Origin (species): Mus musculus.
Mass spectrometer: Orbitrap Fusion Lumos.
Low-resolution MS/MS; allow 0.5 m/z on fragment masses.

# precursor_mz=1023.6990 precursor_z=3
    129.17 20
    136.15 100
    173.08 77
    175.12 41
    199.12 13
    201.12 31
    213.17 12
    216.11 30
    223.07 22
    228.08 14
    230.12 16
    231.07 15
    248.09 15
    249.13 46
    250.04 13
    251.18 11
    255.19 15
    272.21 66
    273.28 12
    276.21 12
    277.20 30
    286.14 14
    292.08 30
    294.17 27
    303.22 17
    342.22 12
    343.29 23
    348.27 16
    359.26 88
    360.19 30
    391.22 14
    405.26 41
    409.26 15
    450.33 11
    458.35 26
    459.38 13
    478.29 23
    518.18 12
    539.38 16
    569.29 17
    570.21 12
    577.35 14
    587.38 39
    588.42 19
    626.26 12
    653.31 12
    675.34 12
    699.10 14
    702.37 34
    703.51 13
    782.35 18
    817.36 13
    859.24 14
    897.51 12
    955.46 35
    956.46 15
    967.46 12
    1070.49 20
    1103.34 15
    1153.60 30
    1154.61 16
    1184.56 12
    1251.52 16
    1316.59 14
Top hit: no confident match